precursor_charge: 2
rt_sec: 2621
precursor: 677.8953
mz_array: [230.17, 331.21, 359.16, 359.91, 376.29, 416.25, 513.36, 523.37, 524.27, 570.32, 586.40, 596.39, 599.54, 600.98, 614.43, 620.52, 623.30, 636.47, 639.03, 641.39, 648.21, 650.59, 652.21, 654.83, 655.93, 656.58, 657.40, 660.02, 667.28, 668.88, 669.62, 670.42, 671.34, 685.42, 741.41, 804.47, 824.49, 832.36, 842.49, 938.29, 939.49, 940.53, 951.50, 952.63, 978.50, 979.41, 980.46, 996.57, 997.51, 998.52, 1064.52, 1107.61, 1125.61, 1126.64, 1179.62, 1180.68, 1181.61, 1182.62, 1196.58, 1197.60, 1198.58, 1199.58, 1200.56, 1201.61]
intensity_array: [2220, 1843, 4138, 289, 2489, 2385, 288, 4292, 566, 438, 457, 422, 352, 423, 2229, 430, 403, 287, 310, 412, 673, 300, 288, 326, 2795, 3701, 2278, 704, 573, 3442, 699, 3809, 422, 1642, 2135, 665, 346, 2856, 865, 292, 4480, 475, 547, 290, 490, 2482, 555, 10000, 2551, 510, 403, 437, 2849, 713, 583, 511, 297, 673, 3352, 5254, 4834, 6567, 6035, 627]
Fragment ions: 376.29 -> y1+, 523.37 -> y2+, 670.42 -> y3+, 741.41 -> y4+, 842.49 -> y5+, 939.49 -> y6+, 996.57 -> y7+, 359.16 -> b1+, 416.25 -> b2+, 513.36 -> b3+, 614.43 -> b4+, 685.42 -> b5+, 832.36 -> b6+, 979.41 -> b7+, 824.49 -> y5-H2O+, 978.50 -> y7-H2O+, 596.39 -> b4-H2O+, 667.28 -> b5-H2O+, 331.21 -> a1+, 586.40 -> a4+, 804.47 -> a6+, 951.50 -> a7+, 668.88 -> precursor-H2O++, 524.27 -> y2+ isotope, 671.34 -> y3+ isotope, 940.53 -> y6+ isotope, 980.46 -> b7+ isotope, 997.51 -> y7+ isotope
Peptide candidates: {"[+229.1629]-EGPTAFFK[+229.1629]": 0.99}
Calculated mass: 1353.7698 Da
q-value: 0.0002
From protein: Mitochondrial brown fat uncoupling protein 1 (Ucp1, P12242)
Taxon: Mus musculus
Order not fixed by the main ion series: none

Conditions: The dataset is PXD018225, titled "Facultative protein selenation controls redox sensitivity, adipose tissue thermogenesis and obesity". The material is from Mus musculus. Tissue homogenized with TCEP and iodoacetamide or NEM alkylation, LysC/trypsin digestion, C18 SPE; nanoLC C18 180 min gradient, data-dependent MS/MS on Orbitrap (Fusion/Velos), some experiments with TMT SPS-MS3 quantitation. Enzyme: trypsin. Peptides were fragmented with CID and the spectra were recorded on LTQ Orbitrap Velos. Fragment m/z values are accurate only to about 0.5.